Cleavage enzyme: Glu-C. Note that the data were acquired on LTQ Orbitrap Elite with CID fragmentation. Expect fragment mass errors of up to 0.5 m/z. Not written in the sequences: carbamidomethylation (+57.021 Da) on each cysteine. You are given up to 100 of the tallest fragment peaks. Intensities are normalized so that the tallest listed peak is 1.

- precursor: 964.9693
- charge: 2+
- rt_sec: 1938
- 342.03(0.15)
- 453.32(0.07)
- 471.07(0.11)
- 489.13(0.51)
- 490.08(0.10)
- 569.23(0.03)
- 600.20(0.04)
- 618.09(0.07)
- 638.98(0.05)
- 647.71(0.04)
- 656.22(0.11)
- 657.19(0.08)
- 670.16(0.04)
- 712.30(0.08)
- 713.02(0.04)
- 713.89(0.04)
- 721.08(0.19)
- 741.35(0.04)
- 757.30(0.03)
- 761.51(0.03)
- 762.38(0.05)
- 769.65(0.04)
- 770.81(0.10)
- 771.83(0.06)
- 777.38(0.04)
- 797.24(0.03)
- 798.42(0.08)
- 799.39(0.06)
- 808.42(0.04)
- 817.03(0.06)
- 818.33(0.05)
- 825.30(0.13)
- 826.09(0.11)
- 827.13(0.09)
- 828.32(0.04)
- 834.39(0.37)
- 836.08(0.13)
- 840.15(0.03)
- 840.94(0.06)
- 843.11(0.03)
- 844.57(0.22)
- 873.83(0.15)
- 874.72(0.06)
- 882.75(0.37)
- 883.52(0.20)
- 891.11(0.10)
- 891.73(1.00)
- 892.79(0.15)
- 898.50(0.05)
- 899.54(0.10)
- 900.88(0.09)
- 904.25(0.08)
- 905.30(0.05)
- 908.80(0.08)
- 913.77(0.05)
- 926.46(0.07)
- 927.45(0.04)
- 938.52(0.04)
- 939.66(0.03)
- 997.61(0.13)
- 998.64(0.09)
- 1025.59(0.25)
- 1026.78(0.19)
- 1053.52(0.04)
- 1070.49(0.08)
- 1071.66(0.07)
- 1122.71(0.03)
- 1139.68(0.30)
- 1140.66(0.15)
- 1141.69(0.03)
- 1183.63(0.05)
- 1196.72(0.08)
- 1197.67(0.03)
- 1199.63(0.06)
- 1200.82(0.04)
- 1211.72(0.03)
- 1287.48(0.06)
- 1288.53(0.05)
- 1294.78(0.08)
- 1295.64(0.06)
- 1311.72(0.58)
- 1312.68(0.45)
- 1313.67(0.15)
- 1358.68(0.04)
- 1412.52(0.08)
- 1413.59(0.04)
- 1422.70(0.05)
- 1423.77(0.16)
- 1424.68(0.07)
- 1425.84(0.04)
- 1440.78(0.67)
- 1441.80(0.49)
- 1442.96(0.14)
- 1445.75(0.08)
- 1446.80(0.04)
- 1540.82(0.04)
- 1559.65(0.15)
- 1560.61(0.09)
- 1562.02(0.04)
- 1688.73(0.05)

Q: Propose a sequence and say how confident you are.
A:
1. IKKNSARQVNGDEPEDE: 99%

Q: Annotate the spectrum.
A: y4 (489.13) | y5 (618.09) | y8 (904.25) | y11 (1287.48) | y12 (1358.68) | y13 (1445.75) | y14 (1559.65) | y15^2+ (844.57) | b7 (798.42) | b8 (926.46) | b9 (1025.59) | b10 (1139.68) | b11 (1196.72) | b12 (1311.72) | b13 (1440.78) | b13^2+ (721.08) | b15^2+ (834.39) | b16^2+ (891.73) | y5-H2O (600.20) | y16-H2O^2+ (899.54) | b10-NH3 (1122.71) | b12-NH3 (1294.78) | b13-H2O (1422.70) | b13-NH3 (1423.77) | a9 (997.61) | y4 13C (490.08) | y8 13C (905.30) | b8 13C (927.45) | b9 13C (1026.78) | b10 13C (1140.66) | b11 13C (1197.67) | y11 13C (1288.53) | b12-NH3 13C (1295.64) | b12 13C (1312.68) | b13-NH3 13C (1424.68) | b13 13C (1441.80) | y13 13C (1446.80) | y14 13C (1560.61)

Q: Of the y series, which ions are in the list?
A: y4, y5, y8, y11, y12, y13, y14 and y15.

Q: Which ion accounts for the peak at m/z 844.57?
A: What appears at m/z 844.57 is y15^2+, namely the last 15 residues (KNSARQVNGDEPEDE), charge 2+.

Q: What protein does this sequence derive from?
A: Putative proline--tRNA ligase C19C7.06 (prs1, O60155), residues 653 to 669.